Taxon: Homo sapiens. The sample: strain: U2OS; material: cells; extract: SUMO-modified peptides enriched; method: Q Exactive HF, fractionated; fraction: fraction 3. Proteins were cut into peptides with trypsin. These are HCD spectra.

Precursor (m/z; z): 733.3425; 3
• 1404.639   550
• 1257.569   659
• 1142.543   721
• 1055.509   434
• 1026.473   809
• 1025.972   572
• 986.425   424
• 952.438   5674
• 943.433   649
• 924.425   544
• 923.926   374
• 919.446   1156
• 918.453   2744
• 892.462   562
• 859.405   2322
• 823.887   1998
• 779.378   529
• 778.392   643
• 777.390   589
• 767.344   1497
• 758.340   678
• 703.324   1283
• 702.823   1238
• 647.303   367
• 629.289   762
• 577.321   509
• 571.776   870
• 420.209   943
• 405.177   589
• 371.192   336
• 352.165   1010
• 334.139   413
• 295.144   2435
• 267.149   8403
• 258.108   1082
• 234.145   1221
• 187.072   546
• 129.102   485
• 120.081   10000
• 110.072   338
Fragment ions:
234.145	y2
420.209	y4
267.149	y5++
918.453	y9
1055.509	y10
1142.543	y11
571.776	y11++
1257.569	y12
629.289	y12++
1404.639	y13
702.823	y13++
767.344	y14++
823.887	y15++
859.405	y16++
923.926	y17++
952.438	y18++
1025.972	y19++
295.144	b2
352.165	b3
129.102	y1-H2O
758.340	y14-H2O++
943.433	y18-H2O++
187.072	int. GE
258.108	int. GEA
334.139	int. FGE
371.192	int. GEAL
405.177	int. FGEA
110.072	Imm-H
120.081	Imm-F
703.324	y13++ isotope
924.425	y17++ isotope
1026.473	y19++ isotope
Proposed sequence: FFGEALEFN(+0.98)SHPSNSIGESK
Reliability: 0.99
Bond coverage: 14 of 19 | From protein: Zinc finger protein 592 (ZNF592, Q92610) | Residues: 237-256 | Precursor neutral mass: 2197.006 Da